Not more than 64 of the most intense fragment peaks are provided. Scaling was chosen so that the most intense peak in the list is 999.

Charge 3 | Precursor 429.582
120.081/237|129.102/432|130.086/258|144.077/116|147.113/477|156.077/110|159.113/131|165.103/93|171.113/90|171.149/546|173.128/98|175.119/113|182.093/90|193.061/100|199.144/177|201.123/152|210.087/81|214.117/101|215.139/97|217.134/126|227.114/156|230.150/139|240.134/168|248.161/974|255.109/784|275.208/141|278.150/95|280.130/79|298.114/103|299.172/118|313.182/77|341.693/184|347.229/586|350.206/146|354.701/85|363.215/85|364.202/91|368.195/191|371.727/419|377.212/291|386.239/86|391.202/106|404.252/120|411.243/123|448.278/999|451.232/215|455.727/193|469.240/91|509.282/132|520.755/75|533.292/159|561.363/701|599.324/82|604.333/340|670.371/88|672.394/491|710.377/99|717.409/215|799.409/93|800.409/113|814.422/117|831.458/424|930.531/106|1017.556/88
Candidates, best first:
#1 VVASVNLAEEKK (prob. 99%)
PTMs: none
Elemental formula: C56H99N15O19
Share of listed intensity explained: 30%
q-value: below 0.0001
Protein match: Outer envelope pore protein 24, chloroplastic (OEP24, O49929)
Organism: Pisum sativum
Precursor neutral mass: 1285.724 Da
Stretches of unproven order: none
Fragment assignments: 129.102 (y1-18) | 130.086 (y1-17) | 147.113 (y1) | 171.149 (a2) | 199.144 (b2) | 275.208 (y2) | 299.172 (internal NLA) | 350.206 (y6-18^2) | 386.239 (y3-18) | 404.252 (y3) | 509.282 (y9^2) | 533.292 (y4) | 604.333 (y5) | 717.409 (y6) | 814.422 (y7-17) | 831.458 (y7) | 930.531 (y8) | 1017.556 (y9)

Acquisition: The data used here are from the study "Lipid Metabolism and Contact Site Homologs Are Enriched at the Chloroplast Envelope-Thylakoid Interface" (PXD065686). Sample origin: Lathyrus oleraceus. Sample conditions: material: chloroplast membrane fraction; extract: sucrose gradient membrane fraction, in-gel tryptic digest. Digestion enzyme: trypsin. Measured on Orbitrap Eclipse.